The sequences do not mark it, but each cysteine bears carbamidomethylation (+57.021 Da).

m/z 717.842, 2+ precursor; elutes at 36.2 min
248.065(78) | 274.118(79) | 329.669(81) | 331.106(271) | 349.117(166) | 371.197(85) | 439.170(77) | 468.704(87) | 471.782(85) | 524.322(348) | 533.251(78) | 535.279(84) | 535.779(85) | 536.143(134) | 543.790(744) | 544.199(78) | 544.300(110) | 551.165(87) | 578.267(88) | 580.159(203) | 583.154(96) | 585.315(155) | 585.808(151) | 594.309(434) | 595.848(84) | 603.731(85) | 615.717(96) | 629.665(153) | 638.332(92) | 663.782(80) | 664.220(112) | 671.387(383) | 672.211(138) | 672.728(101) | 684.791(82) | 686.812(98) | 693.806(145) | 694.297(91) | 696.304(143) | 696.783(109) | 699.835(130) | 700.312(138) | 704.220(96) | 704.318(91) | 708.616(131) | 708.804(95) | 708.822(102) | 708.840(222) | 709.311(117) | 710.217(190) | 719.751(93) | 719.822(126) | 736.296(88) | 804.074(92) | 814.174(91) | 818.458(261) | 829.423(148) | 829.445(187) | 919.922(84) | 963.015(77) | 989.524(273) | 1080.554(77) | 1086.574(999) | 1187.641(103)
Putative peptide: CSTPGNFFHVLR
How sure: secure
Modifications: only the fixed ones
Elemental formula: C64H95N19O17S
Calculated mass: 1433.6874 Da
Intensity explained: 50%
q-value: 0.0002
Observed mass: 1433.669 Da
Cleavage: one end was not made by the enzyme
Residues whose order the peaks leave open: C1-S2, G5-N6, H9-R12
Ions assigned: 524.32 [y4] | 671.39 [y5] | 818.46 [y6] | 989.52 [y8] | 1086.57 [y9] | 543.79 [y9^2] | 1187.64 [y10] | 594.31 [y10^2] | 248.07 [b2] | 349.12 [b3] | 535.28 [y9-NH3^2] | 585.32 [y10-H2O^2] | 585.81 [y10-NH3^2] | 331.11 [b3-H2O] | 708.84 [p-H2O^2] | 700.31 [int. PGNFFH] | 535.78 [y9-NH3^2 isotope]

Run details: Conditions of this sample: organism: Macaca fascicularis; material: sperm. enzyme=trypsin. Spectra were acquired on timsTOF Pro.